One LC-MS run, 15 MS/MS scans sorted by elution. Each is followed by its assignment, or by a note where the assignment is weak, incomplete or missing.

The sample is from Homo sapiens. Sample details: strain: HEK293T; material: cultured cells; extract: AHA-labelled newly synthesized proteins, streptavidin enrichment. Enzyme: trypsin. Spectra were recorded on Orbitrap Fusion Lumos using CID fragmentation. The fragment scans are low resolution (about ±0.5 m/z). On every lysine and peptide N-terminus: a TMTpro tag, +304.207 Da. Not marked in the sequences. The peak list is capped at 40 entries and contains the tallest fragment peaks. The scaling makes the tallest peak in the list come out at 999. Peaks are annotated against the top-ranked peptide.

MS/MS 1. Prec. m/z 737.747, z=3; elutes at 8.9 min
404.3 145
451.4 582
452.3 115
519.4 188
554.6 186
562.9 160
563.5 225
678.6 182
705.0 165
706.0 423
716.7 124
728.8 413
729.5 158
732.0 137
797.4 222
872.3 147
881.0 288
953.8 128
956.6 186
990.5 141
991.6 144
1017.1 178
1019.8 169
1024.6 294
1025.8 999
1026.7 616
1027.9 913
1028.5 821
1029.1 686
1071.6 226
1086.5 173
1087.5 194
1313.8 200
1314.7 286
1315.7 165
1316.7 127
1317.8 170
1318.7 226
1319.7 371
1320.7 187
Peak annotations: no ion series assigned
Best hit: unassigned

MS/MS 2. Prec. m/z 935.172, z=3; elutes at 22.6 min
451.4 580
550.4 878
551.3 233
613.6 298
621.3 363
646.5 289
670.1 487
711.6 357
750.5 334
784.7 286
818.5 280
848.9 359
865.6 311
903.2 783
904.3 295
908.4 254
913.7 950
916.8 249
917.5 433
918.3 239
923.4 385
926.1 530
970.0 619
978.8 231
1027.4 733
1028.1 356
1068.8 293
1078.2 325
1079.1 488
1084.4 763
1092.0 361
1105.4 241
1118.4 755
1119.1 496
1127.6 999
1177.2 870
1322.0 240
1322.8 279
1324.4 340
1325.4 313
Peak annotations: 451.4 = y1, 550.4 = y2, 750.5 = y4, 865.6 = y5, 978.8 = y6, 1092.0 = y17^2, 621.3 = b4, 784.7 = b13^2, 848.9 = b14^2, 913.7 = b15^2, 970.0 = b16^2, 1027.4 = b17^2, 1078.2 = b18^2, 1127.6 = b19^2, 1177.2 = b20^2, 551.3 = y2 iso1
Best hit: GAGMPGQ(deam)HGQITQQELDTVVK
Conf.: 0.30
Close rivals: GAGMPGQHGQITQ(deam)QELDTVVK, probability 0.25; GAGMPGQHGQ(deam)ITQQELDTVVK, probability 0.25; GAGMPGQHGQITQQ(deam)ELDTVVK, probability 0.15
Positional isomers that this scan does not fully resolve.
Protein's organism: Homo sapiens

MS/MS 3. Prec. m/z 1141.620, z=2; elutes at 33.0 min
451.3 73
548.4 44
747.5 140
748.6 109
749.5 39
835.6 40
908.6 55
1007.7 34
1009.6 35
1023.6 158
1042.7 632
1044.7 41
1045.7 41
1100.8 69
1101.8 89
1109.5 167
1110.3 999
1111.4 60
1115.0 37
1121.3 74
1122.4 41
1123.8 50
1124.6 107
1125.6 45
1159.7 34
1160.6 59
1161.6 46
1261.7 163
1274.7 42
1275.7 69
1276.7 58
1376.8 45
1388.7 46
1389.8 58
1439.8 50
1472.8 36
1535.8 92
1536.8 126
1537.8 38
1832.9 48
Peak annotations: 451.3 = y1, 747.5 = y4, 1007.7 = y6, 1160.6 = b8, 1275.7 = b9, 1388.7 = b10, 1535.8 = b11, 1161.6 = b8 iso1, 1276.7 = b9 iso1
Best hit: LEQGQ(deam)AIDDLM(ox)PAQK
Conf.: 0.30
Close rivals: LEQ(deam)GQAIDDLM(ox)PAQK, probability 0.25; LEQGQAIDDLM(ox)PAQK selected as M+1, probability 0.05; something unlisted, probability 0.40

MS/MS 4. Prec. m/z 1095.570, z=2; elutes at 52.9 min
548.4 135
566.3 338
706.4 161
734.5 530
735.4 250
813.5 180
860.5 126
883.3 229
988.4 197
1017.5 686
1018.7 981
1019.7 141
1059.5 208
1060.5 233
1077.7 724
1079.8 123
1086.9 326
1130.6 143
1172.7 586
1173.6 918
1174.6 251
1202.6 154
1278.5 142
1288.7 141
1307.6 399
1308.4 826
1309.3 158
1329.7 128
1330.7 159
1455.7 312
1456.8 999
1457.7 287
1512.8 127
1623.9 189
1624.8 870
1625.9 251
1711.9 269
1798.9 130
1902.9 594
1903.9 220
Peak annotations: 860.5 = y7, 1060.5 = y9, 1173.6 = y10, 1288.7 = y11, 1456.8 = y13, 1624.8 = y15, 1711.9 = y16, 1798.9 = y17, 566.3 = b3, 734.5 = b5, 1017.5 = b8, 1130.6 = b9, 1330.7 = b11, 1902.9 = b16, 548.4 = b3-H2O, 813.5 = b6-H2O, 1512.8 = b13-H2O, 706.4 = a5, 1086.9 = parent-H2O^2, 735.4 = b5 iso1, 1174.6 = y10 iso1, 1457.7 = y13 iso1, 1625.9 = y15 iso1, 1903.9 = b16 iso1
Best hit: SSSPAPADIAQ(deam)TVQEDLR
Conf.: 0.25
Close rivals: something unlisted, probability 0.75

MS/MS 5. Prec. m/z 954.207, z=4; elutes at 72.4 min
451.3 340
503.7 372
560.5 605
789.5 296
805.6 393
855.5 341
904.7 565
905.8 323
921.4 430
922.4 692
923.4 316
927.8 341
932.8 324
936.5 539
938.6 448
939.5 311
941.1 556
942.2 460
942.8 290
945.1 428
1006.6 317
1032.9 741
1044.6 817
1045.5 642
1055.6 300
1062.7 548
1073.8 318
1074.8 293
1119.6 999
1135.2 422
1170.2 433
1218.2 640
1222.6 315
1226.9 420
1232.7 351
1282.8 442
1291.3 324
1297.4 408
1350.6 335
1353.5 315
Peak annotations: 451.3 = y1, 805.6 = y11^2, 1170.2 = y18^2, 1226.9 = y19^2, 1006.6 = b7, 1232.7 = b9, 932.8 = b15^2, 1282.8 = b21^2, 1119.6 = b8 or y17^2
Best hit: TAAEAEEILENTN(deam)GDDLIEDDEM(ox)EGISHK
Conf.: 0.35
Close rivals: TAAEAEEILEN(deam)TNGDDLIEDDEM(ox)EGISHK, probability 0.25; TAAEAEEILENTN(deam)GDDLIEDDEMEGISH(ox)K, probability 0.10; something unlisted, probability 0.30
Positional isomers that this scan does not fully resolve.

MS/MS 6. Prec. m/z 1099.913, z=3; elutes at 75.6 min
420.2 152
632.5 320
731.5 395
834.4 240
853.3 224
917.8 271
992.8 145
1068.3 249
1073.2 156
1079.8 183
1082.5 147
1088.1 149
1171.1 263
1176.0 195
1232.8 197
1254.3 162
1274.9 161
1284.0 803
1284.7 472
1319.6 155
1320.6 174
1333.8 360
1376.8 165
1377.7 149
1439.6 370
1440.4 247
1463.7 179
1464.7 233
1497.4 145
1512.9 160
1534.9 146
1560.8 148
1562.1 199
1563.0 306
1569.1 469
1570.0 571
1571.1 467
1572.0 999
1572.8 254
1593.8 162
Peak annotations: 834.4 = y7, 1320.6 = y11, 1464.7 = y13, 1593.8 = y14, 1171.1 = y17^2, 1284.0 = y19^2, 1333.8 = y20^2, 1439.6 = y22^2, 420.2 = b1, 632.5 = b3, 731.5 = b4, 917.8 = b10^2, 1176.0 = b15^2, 1232.8 = b16^2, 1512.9 = b21^2
Best hit: DLVVPEKWEESGPQ(deam)FITNSEEVR
Conf.: 0.80
Close rivals: something unlisted, probability 0.20

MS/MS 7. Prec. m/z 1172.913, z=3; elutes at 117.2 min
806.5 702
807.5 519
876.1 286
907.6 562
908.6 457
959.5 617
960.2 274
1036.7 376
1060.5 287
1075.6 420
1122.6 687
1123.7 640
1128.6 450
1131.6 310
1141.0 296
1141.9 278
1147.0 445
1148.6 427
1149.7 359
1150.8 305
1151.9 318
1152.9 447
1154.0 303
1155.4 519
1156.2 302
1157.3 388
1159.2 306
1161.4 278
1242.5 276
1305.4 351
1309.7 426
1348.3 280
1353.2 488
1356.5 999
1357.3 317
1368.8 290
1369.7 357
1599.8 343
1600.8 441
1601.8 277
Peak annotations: 806.5 = y6, 907.6 = y7, 1148.6 = y9, 959.5 = y17^2, 1368.8 = b11, 1599.8 = b14, 1305.4 = b24^2, 1149.7 = y9 iso1
Best hit: VASSSSGNNFLSGSPASPMGDILQTPQFQMR selected as M+1
Conf.: 0.25
Close rivals: VASSSSGNNFLSGSPASPMGDILQ(deam)TPQFQMR, probability 0.15; something unlisted, probability 0.60
The extra dalton could be deamidation or an isotope peak.

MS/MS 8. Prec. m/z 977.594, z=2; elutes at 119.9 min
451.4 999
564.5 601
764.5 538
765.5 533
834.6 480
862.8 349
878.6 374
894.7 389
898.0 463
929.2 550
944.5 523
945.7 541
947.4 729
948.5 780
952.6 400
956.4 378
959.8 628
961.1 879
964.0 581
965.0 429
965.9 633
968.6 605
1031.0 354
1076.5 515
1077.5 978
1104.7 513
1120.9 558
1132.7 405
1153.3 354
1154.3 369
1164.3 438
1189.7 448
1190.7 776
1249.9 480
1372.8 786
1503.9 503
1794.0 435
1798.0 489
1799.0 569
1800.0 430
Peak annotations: 451.4 = y1, 564.5 = y2, 764.5 = y4, 834.6 = b5, 947.4 = b6, 1076.5 = b7, 1189.7 = b8
Best hit: SIAEELELSILK selected as M+1
Conf.: 0.99
Elemental formula: C76[13C]14H155N15[15N]4O27; Backbone bonds with an ion: 6 of 11; Protein's organism: Homo sapiens

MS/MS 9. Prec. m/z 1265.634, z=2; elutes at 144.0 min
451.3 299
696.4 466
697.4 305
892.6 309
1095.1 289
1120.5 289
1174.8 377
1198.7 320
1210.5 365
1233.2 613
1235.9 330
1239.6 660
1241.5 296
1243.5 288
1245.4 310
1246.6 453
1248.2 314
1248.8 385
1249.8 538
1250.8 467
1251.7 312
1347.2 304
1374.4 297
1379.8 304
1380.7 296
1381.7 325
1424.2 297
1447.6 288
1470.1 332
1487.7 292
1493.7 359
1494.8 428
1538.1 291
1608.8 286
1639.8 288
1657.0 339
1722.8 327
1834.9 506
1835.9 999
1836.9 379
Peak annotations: 696.4 = y7, 892.6 = b5, 1120.5 = b7, 1249.8 = b8, 1493.7 = b10, 1834.9 = b13, 1250.8 = b8 iso1
Best hit: ETIEDVEEMLNNLPGVTSVH
Conf.: 0.90
Elemental formula: C102[13C]7H177N25[15N]2O39S; Backbone bonds with an ion: 5 of 19; Protein's organism: Homo sapiens; Termini: one end was not made by the enzyme

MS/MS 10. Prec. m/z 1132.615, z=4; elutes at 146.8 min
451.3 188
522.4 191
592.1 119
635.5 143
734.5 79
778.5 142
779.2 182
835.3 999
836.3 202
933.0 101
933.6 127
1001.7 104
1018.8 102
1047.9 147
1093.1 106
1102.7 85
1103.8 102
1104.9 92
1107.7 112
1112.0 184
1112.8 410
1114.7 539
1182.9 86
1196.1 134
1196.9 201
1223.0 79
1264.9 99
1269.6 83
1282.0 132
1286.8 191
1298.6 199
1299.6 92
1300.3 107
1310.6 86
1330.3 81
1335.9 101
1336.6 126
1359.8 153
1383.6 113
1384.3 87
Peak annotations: 451.3 = y1, 522.4 = y2, 635.5 = y3, 734.5 = y4, 1336.6 = y9, 1182.9 = b8, 592.1 = b8^2, 778.5 = b11^2, 835.3 = b12^2, 1047.9 = b16^2, 1112.0 = b17^2, 1196.1 = b19^2, 1310.6 = b21^2
Best hit: LTLLHNGEPLYIPVTQEPAPMTEDLLEEQSEVLAK selected as M+1
Conf.: 0.85
Close rivals: something unlisted, probability 0.15
Elemental formula: C191[13C]14H331N43[15N]4O64S; Backbone bonds with an ion: 12 of 34; Protein's organism: Homo sapiens

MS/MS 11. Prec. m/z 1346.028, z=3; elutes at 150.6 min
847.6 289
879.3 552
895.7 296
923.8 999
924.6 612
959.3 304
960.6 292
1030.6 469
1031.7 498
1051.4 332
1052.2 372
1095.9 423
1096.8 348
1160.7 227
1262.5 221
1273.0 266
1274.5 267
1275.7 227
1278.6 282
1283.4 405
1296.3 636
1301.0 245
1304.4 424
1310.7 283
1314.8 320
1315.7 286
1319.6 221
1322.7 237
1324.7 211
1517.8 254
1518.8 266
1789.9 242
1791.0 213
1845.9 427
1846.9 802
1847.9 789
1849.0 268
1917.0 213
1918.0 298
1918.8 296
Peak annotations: 1030.6 = y6, 1789.9 = y13, 895.7 = y13^2, 1846.9 = y14, 1918.0 = y15, 1324.7 = y23^2, 847.6 = b5, 960.6 = b6, 1031.7 = b7, 1160.7 = b8, 1517.8 = b11, 1845.9 = b15, 1051.4 = b18-H2O^2, 1095.9 = b19^2 or y18^2, 1518.8 = b11 iso1, 1791.0 = y13 iso1, 1847.9 = y14 iso1, 1918.8 = y15 iso1
Best hit: ENVSILAEDLEGSLASSVAGPN(deam)SESMIFETTTK
Conf.: 0.55
Close rivals: ENVSILAEDLEGSLASSVAGPNSESMIFETTTK selected as M+1, probability 0.20; something unlisted, probability 0.25
The extra dalton could be deamidation or an isotope peak.

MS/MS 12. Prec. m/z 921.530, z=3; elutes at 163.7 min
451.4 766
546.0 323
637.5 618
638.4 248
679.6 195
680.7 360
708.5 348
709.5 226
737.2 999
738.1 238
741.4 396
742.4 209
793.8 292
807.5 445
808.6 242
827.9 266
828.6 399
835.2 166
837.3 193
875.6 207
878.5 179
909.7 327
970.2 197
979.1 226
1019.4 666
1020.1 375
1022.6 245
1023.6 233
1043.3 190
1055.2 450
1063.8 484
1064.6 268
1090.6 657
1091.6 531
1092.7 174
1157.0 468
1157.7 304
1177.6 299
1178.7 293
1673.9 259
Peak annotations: 451.4 = y1, 679.6 = y3, 807.5 = y5, 1090.6 = y7, 546.0 = y7^2, 1177.6 = y8, 875.6 = b5, 1022.6 = b6, 680.7 = b9^2, 737.2 = b10^2, 793.8 = b11^2, 837.3 = b12^2, 1157.0 = b18^2, 827.9 = b12-H2O^2, 808.6 = y5 iso1, 1091.6 = y7 iso1
Best hit: SLQELFLAH(ox)ILSPWGAEVK
Conf.: 0.70
Close rivals: something unlisted, probability 0.30

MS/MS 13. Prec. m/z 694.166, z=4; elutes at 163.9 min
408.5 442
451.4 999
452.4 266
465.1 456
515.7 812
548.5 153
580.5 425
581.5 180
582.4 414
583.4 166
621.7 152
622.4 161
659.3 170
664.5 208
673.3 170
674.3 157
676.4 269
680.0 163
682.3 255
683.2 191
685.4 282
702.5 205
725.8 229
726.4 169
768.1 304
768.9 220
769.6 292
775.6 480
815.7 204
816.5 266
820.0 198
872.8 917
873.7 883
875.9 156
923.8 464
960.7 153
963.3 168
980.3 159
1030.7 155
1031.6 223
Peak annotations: 451.4 = y1, 580.5 = y2, 872.8 = y13^2, 702.5 = b4, 408.5 = b5^2, 875.9 = b14^2, 685.4 = b4-NH3, 452.4 = y1 iso1, 581.5 = y2 iso1
Best hit: GLQVLLTPVLANILEADQEK selected as M+1
Conf.: 0.75
Close rivals: something unlisted, probability 0.25

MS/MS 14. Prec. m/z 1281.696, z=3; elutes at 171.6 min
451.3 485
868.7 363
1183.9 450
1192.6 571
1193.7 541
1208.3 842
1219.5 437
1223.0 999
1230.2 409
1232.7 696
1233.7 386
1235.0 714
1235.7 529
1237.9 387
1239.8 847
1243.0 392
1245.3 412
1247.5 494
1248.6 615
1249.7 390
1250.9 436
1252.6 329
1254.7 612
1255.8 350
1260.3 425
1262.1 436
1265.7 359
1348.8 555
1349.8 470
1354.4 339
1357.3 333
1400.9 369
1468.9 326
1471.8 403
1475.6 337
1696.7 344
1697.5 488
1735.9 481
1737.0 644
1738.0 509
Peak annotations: 451.3 = y1, 1735.9 = y12, 868.7 = y12^2, 1247.5 = y19^2, 1192.6 = b8, 1348.8 = b10, 1468.9 = b24^2, 1193.7 = b8 iso1, 1349.8 = b10 iso1, 1737.0 = y12 iso1
Best hit: TSLLDNMIGVGDMVLLEPLNEETFINNLK selected as M+2
Conf.: 0.25
Close rivals: TSLLDNMIGVGDMVLLEPLNEETFIN(deam)NLK selected as M+1, probability 0.15; TSLLDNMIGVGDMVLLEPLNEETFINN(deam)LK selected as M+1, probability 0.10; TSLLDNMIGVGDMVLLEPLN(deam)EETFINNLK selected as M+1, probability 0.05; something unlisted, probability 0.45
The extra dalton could be deamidation or an isotope peak.

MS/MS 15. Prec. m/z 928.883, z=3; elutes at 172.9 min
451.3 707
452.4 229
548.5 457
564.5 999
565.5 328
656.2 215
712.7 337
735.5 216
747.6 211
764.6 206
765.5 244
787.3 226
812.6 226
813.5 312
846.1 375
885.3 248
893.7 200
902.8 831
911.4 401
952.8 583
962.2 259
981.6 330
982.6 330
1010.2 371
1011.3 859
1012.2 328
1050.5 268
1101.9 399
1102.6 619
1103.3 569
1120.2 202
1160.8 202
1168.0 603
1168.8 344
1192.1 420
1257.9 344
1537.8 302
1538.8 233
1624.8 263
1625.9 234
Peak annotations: 451.3 = y1, 564.5 = y2, 764.6 = y4, 1160.8 = y8, 712.7 = b10^2, 812.6 = b12^2, 911.4 = b14^2, 902.8 = b14-H2O^2, 1101.9 = b18-H2O^2, 747.6 = b4 or y4-NH3, 452.4 = y1 iso1, 565.5 = y2 iso1
Best hit: TDLLSSLEM(ox)ILSPTVVSILK selected as M+1
Conf.: 0.90
Elemental formula: C113[13C]14H221N23[15N]4O38S; Backbone bonds with an ion: 6 of 19; Protein's organism: Homo sapiens